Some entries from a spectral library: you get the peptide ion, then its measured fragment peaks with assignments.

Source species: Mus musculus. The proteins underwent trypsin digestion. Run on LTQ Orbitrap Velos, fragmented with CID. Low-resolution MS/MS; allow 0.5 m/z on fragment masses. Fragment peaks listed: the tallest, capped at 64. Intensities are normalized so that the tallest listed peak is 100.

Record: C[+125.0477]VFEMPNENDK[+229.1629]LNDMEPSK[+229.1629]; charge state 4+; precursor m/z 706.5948
280.72; 26 = y3^2+
376.20; 7 = y1
463.32; 10 = y2
475.13; 3 = b3
490.14; 4
538.53; 5
560.36; 73 = y3
561.37; 22 = y3 13C
592.52; 6
604.26; 14 = b4
605.25; 8
614.04; 4
635.25; 3
659.09; 3
662.42; 3
663.49; 6
664.42; 3
668.85; 26
669.63; 4
670.58; 3
675.03; 3
689.41; 12 = y4
690.54; 4 = y4 13C
691.44; 6
692.68; 3
694.04; 3
697.15; 5
697.92; 11
712.61; 8
735.26; 25 = b5
736.32; 8 = b5 13C
740.53; 6
743.60; 6
744.85; 5
749.68; 23
750.39; 10
755.58; 100
756.42; 20
757.16; 6
765.58; 15
777.61; 5
778.32; 4
822.41; 4 = b11-H2O^2+
830.72; 6
831.67; 18 = b11^2+
832.81; 8
843.51; 5
844.51; 4
858.42; 6
879.30; 4
882.00; 4
887.96; 12 = b12^2+
895.84; 4
927.14; 3
945.21; 6
1002.62; 12 = b14^2+
1068.10; 7 = b15^2+
1075.38; 4 = b8
1123.94; 4
1132.68; 42 = b16^2+
1133.61; 16
1154.51; 3
1529.67; 5
1530.74; 3
P(correct): 99%